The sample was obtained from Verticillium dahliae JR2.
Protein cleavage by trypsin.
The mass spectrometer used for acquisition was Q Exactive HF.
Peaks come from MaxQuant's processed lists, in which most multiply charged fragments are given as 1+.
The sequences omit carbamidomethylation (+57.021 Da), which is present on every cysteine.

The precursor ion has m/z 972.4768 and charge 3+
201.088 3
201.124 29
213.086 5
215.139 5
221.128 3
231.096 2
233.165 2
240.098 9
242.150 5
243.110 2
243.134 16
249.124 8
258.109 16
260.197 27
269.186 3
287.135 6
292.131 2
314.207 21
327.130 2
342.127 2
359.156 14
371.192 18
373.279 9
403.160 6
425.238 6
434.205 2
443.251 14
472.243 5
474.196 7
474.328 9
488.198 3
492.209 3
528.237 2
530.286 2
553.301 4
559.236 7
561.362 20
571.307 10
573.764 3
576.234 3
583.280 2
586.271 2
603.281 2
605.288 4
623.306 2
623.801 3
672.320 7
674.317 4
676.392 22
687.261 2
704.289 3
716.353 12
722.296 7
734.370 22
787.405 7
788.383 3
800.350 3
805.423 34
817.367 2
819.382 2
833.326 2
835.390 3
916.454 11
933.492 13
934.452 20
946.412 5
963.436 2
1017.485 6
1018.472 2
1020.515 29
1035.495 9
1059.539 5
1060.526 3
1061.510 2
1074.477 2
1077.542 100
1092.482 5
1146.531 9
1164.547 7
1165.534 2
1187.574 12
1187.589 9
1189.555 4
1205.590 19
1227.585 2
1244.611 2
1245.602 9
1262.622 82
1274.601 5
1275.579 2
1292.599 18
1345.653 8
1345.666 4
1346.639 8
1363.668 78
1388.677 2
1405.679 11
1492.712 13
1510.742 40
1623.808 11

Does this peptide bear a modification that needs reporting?
No.

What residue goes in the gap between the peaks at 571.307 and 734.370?
A residue mass of 163.063, that of tyrosine (Y), matches the observed gap of 163.063.

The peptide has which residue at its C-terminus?
K (lysine).

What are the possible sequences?
SLLEQYAETEQLFTGQGSQEDSTILK (prob. 99%)

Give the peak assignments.
201.088 → AE internal
201.124 → b2
213.086 → ET-H2O internal
215.139 → TI internal
221.128 → FT-CO internal
231.096 → ET internal
240.098 → EQ-H2O internal
242.150 → QL internal
243.110 → GQG internal
243.134 → LE internal
249.124 → FT internal
258.109 → EQ internal
260.197 → y2
287.135 → TGQ internal
292.131 → QY internal
314.207 → b3
359.156 → TEQ internal
371.192 → LEQ internal
373.279 → y3
425.238 → b4-H2O
434.205 → FTGQ internal
443.251 → b4
472.243 → TEQL internal
474.328 → y4
488.198 → ETEQ internal
492.209 → EQYA internal
553.301 → b5-H2O
561.362 → y5
571.307 → b5
623.306 → y12-NH3++
676.392 → y6
716.353 → b6-H2O
734.370 → b6
787.405 → b7-H2O
788.383 → b7-NH3
805.423 → b7
916.454 → b8-H2O
933.492 → y8
934.452 → b8
1017.485 → b9-H2O
1018.472 → b9-NH3
1020.515 → y9
1035.495 → b9
1059.539 → y10-H2O
1060.526 → y10-NH3
1077.542 → y10
1146.531 → b10-H2O
1164.547 → b10
1187.589 → y11-H2O
1205.590 → y11
1244.611 → y12-H2O
1245.602 → y12-NH3
1262.622 → y12
1274.601 → b11-H2O
1275.579 → b11-NH3
1292.599 → b11
1345.653 → y13-H2O
1346.639 → y13-NH3
1363.668 → y13
1388.677 → b12-NH3
1405.679 → b12
1492.712 → y14-H2O
1510.742 → y14
1623.808 → y15

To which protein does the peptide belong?
Biotin carboxylase (BJF96_g3229, A0AA44WMY0), residues 928 to 953 (shared; other genes: 1).

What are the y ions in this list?
y2, y3, y4, y5, y6, y8, y9, y10, y11, y12, y13, y14 and y15.

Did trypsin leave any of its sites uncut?
Count: 0.